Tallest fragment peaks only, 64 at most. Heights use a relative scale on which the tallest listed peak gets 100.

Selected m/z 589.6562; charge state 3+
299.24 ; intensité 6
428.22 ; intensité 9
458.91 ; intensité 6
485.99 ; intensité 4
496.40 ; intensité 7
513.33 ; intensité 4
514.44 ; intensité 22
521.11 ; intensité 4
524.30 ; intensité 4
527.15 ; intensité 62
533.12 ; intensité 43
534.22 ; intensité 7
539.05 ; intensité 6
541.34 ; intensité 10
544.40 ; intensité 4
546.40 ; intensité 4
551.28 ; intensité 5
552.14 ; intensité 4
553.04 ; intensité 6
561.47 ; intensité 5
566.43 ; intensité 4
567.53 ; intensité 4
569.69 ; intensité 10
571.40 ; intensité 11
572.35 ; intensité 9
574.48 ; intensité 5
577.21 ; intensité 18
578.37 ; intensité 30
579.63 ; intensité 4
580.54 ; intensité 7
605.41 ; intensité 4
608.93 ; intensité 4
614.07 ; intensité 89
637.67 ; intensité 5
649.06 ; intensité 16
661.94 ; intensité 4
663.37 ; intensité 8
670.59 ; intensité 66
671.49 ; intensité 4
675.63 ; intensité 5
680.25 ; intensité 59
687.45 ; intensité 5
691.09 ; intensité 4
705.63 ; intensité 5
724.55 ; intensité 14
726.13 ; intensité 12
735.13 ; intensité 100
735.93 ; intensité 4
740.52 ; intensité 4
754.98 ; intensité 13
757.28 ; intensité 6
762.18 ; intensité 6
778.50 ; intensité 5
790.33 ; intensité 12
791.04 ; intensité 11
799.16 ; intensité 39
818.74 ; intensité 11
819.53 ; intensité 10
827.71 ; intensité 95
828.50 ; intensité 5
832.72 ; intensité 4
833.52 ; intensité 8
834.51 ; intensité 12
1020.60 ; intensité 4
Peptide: LGQEIAQGHGLEFIVR 99%
PTMs: none
Formula: C79H127N23O23
Mass error: -0.4 ppm
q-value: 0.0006
Annotation: 299.24 (b3); 428.22 (b4); 485.99 (y8++); 496.40 (b10++); 514.44 (y9++); 524.30 (b5-NH3); 533.12 (y14+++); 541.34 (b5); 553.04 (b11++); 578.37 (y10++); 614.07 (y11++); 663.37 (y5); 670.59 (y12++); 691.09 (b13++); 726.13 (y13-H2O++); 735.13 (y13++); 740.52 (b7); 799.16 (y14++); 827.71 (y15++); 833.52 (y7)

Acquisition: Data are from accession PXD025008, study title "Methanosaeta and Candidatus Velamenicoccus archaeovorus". Recorded for this sample: run type: fraction series; organism: Methanosaeta and Candidatus Velamenicoccus archaeovorus (enrichment culture); material: cells; medium: methanogenic medium with limonene as carbon source; fraction: gel slice 10. The protease here was trypsin. Instrument: LTQ Orbitrap Velos, CID. The fragment scans are low resolution (about ±0.5 m/z).